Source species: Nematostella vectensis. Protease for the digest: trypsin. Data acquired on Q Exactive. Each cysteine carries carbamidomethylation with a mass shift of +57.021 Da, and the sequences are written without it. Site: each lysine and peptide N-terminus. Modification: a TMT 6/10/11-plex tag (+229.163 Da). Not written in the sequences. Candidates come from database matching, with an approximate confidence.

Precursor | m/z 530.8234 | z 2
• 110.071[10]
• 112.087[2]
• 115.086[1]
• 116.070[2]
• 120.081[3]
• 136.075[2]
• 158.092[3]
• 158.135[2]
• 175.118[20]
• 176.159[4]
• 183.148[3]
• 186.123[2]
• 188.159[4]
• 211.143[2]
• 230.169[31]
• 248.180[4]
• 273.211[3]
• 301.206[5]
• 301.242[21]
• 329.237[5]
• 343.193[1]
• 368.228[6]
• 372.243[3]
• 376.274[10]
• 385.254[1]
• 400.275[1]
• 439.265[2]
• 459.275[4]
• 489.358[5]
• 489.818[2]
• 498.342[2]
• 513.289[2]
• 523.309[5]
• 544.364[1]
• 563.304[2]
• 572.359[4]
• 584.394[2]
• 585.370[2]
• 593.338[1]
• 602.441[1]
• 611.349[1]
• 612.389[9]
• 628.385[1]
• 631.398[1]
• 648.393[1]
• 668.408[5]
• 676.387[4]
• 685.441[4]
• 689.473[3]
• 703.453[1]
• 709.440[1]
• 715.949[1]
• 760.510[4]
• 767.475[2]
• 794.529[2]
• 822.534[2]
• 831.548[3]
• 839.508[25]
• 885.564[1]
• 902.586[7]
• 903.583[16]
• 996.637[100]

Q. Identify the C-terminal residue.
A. It is arginine (R).

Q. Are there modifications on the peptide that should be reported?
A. Yes, it carries oxidation on M2.

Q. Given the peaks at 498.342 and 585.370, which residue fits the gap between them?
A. The peaks are 87.028 apart, matching serine (S) with residue mass 87.032.

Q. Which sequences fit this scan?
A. VM(+15.99)SLPIR, probability 0.99

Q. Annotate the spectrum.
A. y1 175.12 | y3 385.25 | y4 498.34 | y5 585.37 | b1 329.24 | b3 563.30 | b4 676.39 | y1-NH3 158.09 | y3-NH3 368.23 | y6-CH4SO 668.41 | b4-CH4SO 612.39 | b5-CH4SO 709.44 | a1 301.24 | a4 648.39 | immonium R-NH3 112.09 | intact tag 230.17